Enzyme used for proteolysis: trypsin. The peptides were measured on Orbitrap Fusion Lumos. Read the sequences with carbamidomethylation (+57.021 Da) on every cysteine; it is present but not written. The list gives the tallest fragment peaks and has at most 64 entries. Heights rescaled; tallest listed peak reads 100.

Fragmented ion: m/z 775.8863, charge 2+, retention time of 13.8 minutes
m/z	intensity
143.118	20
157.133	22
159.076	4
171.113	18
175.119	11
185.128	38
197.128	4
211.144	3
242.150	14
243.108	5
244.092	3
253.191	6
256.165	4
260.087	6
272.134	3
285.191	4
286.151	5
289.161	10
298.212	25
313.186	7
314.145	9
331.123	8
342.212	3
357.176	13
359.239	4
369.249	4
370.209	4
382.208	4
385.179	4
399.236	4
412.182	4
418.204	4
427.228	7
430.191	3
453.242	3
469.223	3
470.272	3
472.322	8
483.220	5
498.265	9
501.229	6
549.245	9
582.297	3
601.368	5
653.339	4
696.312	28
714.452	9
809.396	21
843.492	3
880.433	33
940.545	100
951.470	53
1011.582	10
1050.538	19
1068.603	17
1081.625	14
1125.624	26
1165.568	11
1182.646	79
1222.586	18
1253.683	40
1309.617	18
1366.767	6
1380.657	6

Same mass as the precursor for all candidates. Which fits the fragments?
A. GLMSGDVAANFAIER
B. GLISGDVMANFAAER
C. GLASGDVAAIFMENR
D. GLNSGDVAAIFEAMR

The answer is C, GLASGDVAAIFMENR. Count of matched b and y ions: 3 for A, 3 for B, 16 for C and 3 for D.

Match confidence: near certain, 99%
Labelled peaks: 175.119 [y1 +R], 289.161 [y2 +N], 418.204 [y3 +E], 549.245 [y4 +M], 696.312 [y5 +F], 809.396 [y6 +I], 880.433 [y7 +A], 951.470 [y8 +A], 1050.538 [y9 +V], 1165.568 [y10 +D], 1222.586 [y11 +G], 1309.617 [y12 +S], 1380.657 [y13 +A], 171.113 [b2 +GL], 242.150 [b3 +A], 501.229 [b6 +SGD], 272.134 [y2-NH3], 483.220 [b6-H2O], 143.118 [a2], 256.165 [internal-AAI], 260.087 [internal-SGD], 331.123 [internal-ASGD], 357.176 [internal-DVAA]